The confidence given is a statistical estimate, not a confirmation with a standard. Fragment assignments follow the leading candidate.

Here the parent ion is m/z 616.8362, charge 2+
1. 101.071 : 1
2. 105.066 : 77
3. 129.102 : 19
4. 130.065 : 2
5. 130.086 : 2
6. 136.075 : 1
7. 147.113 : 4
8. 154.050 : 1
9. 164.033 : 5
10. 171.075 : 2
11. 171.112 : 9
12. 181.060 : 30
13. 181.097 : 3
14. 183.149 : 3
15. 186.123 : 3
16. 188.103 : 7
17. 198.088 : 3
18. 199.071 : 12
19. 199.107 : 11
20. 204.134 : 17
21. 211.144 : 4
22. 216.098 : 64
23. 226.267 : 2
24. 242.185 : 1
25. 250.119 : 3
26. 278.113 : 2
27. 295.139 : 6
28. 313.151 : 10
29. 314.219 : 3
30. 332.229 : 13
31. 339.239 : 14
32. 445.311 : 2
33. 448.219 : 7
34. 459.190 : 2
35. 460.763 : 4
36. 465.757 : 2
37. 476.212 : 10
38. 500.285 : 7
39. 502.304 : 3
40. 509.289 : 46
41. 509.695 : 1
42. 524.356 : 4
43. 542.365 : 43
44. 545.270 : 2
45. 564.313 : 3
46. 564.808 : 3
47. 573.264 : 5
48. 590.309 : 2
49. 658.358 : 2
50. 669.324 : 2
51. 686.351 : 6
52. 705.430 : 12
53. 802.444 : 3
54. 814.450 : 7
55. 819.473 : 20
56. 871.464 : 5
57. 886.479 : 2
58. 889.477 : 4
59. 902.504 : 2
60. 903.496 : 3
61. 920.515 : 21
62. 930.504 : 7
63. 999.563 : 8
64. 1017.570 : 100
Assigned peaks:
101.07 → immonium Q
129.10 → y1-H2O
130.09 → y1-NH3
136.08 → immonium Y
147.11 → y1
171.11 → internal PT-CO
181.10 → internal PT-H2O
183.15 → internal PI-CO
186.12 → y2-H2O
188.10 → a2
198.09 → b2-H2O
199.07 → b2-NH3
199.11 → internal PT
204.13 → y2
211.14 → internal PI
216.10 → b2
242.19 → internal IK
250.12 → internal NY-CO
278.11 → internal NY
295.14 → b3-H2O
313.15 → b3
314.22 → y3-H2O
332.23 → y3
339.24 → internal PIK
445.31 → y4
460.76 → y8^2
476.21 → internal PTNY
500.29 → y9-H2O^2
502.30 → internal YPIK
509.29 → y9^2
542.37 → y5
564.31 → y10-H2O^2
564.81 → y10-NH3^2
573.26 → internal PTNYP
686.35 → internal PTNYPI
705.43 → y6
802.44 → y7-NH3
819.47 → y7
902.50 → y8-H2O
903.50 → y8-NH3
920.52 → y8
999.56 → y9-H2O
1017.57 → y9
Possible sequences: {"SQPTNYPIKGK": "very strong"}
Calculated monoisotopic mass: 1231.6561 Da; Stretches of unproven order: S1-Q2

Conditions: Proteolysis was carried out with trypsin. Acquisition instrument: Orbitrap Exploris 480.